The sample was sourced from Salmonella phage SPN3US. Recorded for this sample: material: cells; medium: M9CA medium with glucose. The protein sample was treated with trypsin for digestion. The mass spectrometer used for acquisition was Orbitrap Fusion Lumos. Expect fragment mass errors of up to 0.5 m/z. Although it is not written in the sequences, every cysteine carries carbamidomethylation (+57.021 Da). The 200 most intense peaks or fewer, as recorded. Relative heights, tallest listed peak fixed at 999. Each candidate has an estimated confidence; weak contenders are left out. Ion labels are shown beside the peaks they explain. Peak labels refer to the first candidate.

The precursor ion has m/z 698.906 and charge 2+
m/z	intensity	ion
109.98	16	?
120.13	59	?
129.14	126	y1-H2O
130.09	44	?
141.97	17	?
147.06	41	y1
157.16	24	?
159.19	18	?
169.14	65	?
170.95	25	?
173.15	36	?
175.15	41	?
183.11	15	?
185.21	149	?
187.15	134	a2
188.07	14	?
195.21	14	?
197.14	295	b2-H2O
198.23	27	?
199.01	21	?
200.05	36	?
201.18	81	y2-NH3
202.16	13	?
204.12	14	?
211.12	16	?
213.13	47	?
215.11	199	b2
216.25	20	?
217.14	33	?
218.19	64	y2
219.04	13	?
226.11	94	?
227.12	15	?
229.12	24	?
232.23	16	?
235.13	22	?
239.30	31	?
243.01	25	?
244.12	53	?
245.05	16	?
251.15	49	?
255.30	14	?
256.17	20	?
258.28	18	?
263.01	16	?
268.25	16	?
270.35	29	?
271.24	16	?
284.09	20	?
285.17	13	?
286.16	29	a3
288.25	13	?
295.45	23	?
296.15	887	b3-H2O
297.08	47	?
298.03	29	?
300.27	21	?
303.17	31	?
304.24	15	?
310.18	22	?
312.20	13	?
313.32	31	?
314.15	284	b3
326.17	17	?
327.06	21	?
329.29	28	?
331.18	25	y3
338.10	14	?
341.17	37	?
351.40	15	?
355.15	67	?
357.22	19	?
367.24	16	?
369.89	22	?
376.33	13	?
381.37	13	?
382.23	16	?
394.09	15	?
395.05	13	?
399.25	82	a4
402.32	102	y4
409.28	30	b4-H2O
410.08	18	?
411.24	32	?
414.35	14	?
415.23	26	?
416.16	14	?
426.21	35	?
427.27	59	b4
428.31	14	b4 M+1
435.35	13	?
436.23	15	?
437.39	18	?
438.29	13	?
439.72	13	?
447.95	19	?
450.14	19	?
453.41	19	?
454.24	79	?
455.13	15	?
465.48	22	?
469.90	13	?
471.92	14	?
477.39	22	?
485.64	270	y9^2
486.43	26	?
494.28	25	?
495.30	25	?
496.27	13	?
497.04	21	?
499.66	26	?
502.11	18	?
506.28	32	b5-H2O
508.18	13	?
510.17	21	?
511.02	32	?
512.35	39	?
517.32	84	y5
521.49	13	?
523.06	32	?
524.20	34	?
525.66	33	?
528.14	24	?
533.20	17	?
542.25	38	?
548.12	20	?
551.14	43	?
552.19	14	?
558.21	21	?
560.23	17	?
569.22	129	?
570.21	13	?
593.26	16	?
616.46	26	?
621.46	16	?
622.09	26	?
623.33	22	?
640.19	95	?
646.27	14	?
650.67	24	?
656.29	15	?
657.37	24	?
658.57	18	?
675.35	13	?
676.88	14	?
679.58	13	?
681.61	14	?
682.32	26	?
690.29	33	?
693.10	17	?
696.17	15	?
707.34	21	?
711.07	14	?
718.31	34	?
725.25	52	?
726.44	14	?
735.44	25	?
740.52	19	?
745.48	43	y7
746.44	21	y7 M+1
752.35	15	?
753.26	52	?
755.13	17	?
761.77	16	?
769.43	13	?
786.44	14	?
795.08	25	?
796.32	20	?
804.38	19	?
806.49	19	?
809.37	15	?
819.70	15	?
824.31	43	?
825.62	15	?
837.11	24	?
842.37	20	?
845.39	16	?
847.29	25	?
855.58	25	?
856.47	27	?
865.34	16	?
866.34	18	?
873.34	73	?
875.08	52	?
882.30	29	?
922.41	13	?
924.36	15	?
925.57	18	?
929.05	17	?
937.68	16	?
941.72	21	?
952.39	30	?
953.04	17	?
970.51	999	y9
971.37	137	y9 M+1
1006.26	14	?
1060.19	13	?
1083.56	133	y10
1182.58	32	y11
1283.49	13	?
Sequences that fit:
* ITVLPQEVDALAK | 0.99
Modifications: none
Elemental formula: C63H109N15O20
Theoretical neutral mass: 1395.7973 Da
Intensity explained: 49%
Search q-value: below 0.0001
Stretches of unproven order: I1-T2, P5-Q6, E7-V8